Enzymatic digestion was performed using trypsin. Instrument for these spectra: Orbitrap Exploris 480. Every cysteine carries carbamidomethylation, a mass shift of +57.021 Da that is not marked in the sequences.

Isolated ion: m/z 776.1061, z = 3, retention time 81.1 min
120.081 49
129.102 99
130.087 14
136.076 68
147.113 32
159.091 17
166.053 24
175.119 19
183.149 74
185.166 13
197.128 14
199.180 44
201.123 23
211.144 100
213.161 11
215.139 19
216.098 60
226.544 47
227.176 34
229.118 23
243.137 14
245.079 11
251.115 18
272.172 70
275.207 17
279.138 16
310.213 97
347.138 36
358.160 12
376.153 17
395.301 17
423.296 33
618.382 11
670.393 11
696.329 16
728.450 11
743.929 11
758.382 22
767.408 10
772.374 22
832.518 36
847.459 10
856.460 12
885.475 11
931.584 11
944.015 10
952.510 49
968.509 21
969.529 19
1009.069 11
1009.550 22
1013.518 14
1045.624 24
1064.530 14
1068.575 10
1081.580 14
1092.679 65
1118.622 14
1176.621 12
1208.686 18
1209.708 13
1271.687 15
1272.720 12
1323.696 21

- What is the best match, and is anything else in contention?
  PLVLPIGANQDYNVTLETIKK
Probability correct: 0.99

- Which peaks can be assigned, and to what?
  {"b2": 211.144, "y1-H2O": 129.102, "b3": 310.213, "a2": 183.149, "immonium Y": 136.076, "y17²⁺": 952.510, "y7": 832.518, "b4": 423.296, "y1": 147.113, "y9": 1045.624, "y10": 1208.686, "y2": 275.207, "a4": 395.301, "b11": 1118.622, "y1-NH3": 130.087, "y8": 931.584, "y5": 618.382}

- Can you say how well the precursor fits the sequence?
  Using the theoretical m/z of 776.1054, one obtains an error of +0.9 ppm.

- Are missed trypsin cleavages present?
  1, after K20.

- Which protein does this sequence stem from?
  Methionine synthase (Ferpe_0975, H9UC42), residues 485 to 505.

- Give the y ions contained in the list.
  y1, y2, y5, y7, y8, y9, y10 and y17.